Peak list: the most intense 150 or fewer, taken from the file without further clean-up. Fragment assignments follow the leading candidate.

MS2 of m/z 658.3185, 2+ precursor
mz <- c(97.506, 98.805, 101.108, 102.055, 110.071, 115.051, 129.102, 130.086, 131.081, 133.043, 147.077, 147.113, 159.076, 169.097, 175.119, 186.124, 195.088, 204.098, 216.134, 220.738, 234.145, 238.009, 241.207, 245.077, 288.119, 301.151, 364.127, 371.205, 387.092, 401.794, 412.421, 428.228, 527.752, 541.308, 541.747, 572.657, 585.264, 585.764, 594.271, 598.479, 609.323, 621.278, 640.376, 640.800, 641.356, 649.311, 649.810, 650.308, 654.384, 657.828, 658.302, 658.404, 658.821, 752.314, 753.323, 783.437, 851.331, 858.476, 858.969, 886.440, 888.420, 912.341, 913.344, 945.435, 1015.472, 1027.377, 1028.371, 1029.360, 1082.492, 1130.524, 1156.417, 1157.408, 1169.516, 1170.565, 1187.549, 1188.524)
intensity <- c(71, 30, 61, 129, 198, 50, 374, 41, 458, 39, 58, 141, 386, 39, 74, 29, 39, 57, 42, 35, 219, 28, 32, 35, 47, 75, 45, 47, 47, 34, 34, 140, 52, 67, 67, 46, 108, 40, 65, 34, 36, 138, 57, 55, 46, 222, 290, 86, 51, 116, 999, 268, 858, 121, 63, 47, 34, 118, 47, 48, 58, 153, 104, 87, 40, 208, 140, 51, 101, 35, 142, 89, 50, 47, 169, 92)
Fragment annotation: y1+ = 147.113; y2+ = 234.145; y3+ = 371.205; y4+ = 428.228; y5+ = 541.308; y6+ = 654.384; y7+ = 783.437; y8+ = 886.440; y9+ = 1015.472; y10+ = 1130.524; y11+ = 1187.549; y11++ = 594.271; b2+ = 186.124; b3+ = 301.151; b8+ = 888.420; b9+ = 945.435; b10+ = 1082.492; b10++ = 541.747; b11+ = 1169.516; b11++ = 585.264; y1-H2O+ = 129.102; y1-NH3+ = 130.086; y2-H2O+ = 216.134; b2-NH3+ = 169.097; a1+ = 101.108; precursor-H2O++ = 649.311; precursor-NH3++ = 649.810; internal-GH = 195.088; internal-DE = 245.077; immonium E = 102.055; immonium H = 110.071; b11++ isotope = 585.764; precursor-NH3++ isotope = 650.308
First choice: KGDECELLGHSK - 0.99
Molecular formula: C54H90N16O20S
Share of listed intensity explained: 37%
Bond coverage: 11 of 11
Source protein: Elongation factor Tu, mitochondrial (TUFM, P49411)
Measured neutral mass: 1314.622 Da

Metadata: The study covers Homo sapiens and Mus musculus. Protease for the digest: trypsin. MS used: Q Exactive.